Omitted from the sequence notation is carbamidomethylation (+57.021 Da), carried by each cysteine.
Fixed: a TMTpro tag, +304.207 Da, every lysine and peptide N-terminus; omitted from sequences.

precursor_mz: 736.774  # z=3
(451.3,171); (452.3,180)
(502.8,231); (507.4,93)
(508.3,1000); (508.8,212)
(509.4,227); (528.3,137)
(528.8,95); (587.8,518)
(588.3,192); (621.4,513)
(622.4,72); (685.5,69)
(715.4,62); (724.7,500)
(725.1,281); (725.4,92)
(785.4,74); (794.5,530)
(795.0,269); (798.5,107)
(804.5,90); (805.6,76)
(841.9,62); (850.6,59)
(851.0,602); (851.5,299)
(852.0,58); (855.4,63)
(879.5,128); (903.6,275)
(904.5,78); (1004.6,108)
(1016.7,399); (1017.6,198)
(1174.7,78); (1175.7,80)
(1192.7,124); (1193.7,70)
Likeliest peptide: EVTVAVTSTPNAILGK
Probability correct: 0.99
Runners-up: none in contention
Elemental formula: C86[13C]14H172N20[15N]4O30; Calculated mass: 2207.3022 Da; Share of listed intensity explained: 67%; Backbone bonds with an ion: 7 of 15; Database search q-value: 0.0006; Taxon: Macaca mulatta
Interpreted peaks: {"y1": 451.3, "y2": 508.3, "y3": 621.4, "y7": 1016.7, "y7^2": 508.8, "b5": 804.5, "b6": 903.6, "b6^2": 452.3, "b7": 1004.6, "b7^2": 502.8, "b9": 1192.7, "b13^2": 794.5, "b14^2": 851.0, "b4-H2O": 715.4, "b9-H2O": 1174.7, "b9-H2O^2": 587.8, "b13-H2O^2": 785.4, "b14-H2O^2": 841.9, "y3 isotope": 622.4, "b6 isotope": 904.5, "y7 isotope": 1017.6, "b9 isotope": 1193.7}

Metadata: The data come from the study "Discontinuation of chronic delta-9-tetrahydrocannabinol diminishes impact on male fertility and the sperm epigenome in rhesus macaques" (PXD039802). Organism: Macaca mulatta. Experimental condition: run type: fraction series; material: seminal fluid; mixed conditions: pre-THC, moderate THC, heavy THC and post-discontinuation samples plus pooled reference. The proteins had been digested by trypsin. Instrument: Orbitrap Fusion. Fragments were measured at unit resolution, so match them within 0.5 m/z.